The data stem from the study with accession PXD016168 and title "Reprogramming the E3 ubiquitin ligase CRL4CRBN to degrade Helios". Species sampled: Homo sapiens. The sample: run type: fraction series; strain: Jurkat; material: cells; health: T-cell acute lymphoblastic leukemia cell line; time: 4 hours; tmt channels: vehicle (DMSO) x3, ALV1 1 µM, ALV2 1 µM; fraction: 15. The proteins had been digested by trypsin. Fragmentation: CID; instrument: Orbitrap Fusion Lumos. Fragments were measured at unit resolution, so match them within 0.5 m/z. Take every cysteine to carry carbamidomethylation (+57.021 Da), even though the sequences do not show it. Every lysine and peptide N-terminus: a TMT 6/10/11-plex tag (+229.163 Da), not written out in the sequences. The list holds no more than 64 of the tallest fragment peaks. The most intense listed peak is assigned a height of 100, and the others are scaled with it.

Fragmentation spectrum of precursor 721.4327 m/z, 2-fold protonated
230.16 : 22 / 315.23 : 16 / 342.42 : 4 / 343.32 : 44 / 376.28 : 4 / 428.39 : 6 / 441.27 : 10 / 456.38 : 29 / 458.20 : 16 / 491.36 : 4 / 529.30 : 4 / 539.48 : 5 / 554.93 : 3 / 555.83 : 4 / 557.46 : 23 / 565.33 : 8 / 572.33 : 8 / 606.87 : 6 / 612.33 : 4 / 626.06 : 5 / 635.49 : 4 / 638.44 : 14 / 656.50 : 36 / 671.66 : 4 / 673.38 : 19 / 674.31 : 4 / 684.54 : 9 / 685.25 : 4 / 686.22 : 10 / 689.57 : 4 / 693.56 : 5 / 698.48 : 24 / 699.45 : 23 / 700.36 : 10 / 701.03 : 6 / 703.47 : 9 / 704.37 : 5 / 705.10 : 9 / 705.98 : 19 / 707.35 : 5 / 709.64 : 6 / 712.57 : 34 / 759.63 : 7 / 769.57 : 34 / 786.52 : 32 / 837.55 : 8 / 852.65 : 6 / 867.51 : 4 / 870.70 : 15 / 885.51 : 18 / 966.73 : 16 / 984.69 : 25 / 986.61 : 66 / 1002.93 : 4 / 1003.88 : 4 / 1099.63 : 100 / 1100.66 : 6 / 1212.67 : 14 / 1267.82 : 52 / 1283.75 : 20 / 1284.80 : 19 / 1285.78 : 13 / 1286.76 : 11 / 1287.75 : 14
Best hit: IITVLTNPADR
Conf.: 0.99
Calculated mass: 1440.8503 Da
Cleavages seen: 8 of 10
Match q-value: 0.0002
Protein's organism: Homo sapiens
Order not shown by the fragments: P8-D10
Matched peaks: a1 = 315.23, b1 = 343.32, a2 = 428.39, y4-NH3 = 441.27, b2 = 456.38, y4 = 458.20, a3 = 529.30, b3-H2O = 539.48, b3 = 557.46, y5 = 572.33, b4-H2O = 638.44, b4 = 656.50, y6 = 673.38, y6 isotope = 674.31, p-H2O++ = 712.57, b5 = 769.57, y7 = 786.52, b6-H2O = 852.65, y8-H2O = 867.51, b6 = 870.70, y8 = 885.51, b7-H2O = 966.73, b7 = 984.69, y9 = 986.61, y10 = 1099.63, y10 isotope = 1100.66, b10 = 1267.82